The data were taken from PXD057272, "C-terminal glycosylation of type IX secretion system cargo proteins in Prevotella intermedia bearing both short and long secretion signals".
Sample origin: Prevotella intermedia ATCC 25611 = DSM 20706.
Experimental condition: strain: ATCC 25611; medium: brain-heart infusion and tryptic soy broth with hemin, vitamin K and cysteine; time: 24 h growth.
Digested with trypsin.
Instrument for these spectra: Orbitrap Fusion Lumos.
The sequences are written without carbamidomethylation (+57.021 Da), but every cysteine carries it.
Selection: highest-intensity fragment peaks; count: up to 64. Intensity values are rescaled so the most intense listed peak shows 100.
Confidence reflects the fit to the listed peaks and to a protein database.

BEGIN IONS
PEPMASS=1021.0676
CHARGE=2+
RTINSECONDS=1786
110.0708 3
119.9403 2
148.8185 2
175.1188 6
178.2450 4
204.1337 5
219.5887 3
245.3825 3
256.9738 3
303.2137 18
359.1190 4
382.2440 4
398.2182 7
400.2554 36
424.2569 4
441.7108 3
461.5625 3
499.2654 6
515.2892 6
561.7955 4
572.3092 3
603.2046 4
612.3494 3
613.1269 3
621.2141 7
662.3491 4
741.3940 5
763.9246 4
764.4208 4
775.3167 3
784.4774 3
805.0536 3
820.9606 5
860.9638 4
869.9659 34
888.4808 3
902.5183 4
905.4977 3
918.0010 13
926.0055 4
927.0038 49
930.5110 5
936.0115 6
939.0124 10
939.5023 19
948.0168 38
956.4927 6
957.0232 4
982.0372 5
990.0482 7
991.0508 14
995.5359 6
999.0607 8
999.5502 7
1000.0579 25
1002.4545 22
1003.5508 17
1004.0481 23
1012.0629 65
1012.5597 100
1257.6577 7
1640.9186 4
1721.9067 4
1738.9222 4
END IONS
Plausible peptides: {"RIGGATFQVPTEIRPDRK": "90%"}
PTMs: none
Elemental formula: C89H149N29O26
Backbone bonds with an ion: 5 of 17
Observed mass: 2040.121 Da
Stretches of unproven order: R1-V9, P10-E12, I13-R14, P15-D16
Interpreted peaks:
y(2): 303.21
y(4): 515.29
b(14)^2+: 763.92
b(14)^2+ isotope: 764.42
y(6): 784.48
b(16)-H2O^2+: 860.96
b(16)^2+: 869.97
a(9): 902.52
b(9): 930.51
b(17)-H2O^2+: 939.01
b(17)-NH3^2+: 939.50
b(17)^2+: 948.02
precursor-H2O^2+: 1012.06
precursor-NH3^2+: 1012.56
b(12): 1257.66
b(16)-NH3: 1721.91
b(16): 1738.92